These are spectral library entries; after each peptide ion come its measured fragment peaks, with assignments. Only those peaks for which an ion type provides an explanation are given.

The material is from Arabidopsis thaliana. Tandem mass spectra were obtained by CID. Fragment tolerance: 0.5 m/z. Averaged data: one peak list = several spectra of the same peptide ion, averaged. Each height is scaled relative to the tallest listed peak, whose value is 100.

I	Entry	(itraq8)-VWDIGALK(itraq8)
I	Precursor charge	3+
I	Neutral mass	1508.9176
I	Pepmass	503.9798
| mz | Height | Annotation |
| :--- | :--- | :--- |
| 404.29 | 5 | b1 |
| 438.33 | 30 | b5 2+ |
| 451.25 | 100 | y1 |
| 473.81 | 57 | b6 2+ |
| 705.35 | 10 | b3 |
| 946.47 | 46 | b6 |
END
Est. probability: 99%

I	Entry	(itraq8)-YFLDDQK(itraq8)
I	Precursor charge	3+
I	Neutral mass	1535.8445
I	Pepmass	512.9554
| mz | Height | Annotation |
| :--- | :--- | :--- |
| 543.99 | 100 | b6 2+ |
| 561.43 | 12 | y2-H2O |
| 562.49 | 39 | y2-NH3 |
| 579.50 | 64 | y2 |
| 694.48 | 59 | y3 |
| 792.49 | 17 | y4-NH3 |
| 809.56 | 49 | y4 |
| 843.44 | 87 | b4 |
| 958.46 | 45 | b5 |
| 1086.48 | 18 | b6 |
END
Est. probability: 98%

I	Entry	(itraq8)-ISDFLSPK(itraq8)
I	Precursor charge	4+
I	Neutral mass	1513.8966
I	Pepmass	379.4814
| mz | Height | Annotation |
| :--- | :--- | :--- |
| 274.65 | 100 | y2 2+ |
| 318.19 | 71 | y3 2+ |
| 418.33 | 10 | b1 |
| 440.86 | 19 | b5 2+ |
| 451.39 | 23 | y1 |
| 484.36 | 21 | b6 2+ |
| 548.39 | 12 | y2 |
| 549.51 | 17 | y7 2+ |
| 620.41 | 9 | b3 |
END
Est. probability: 95%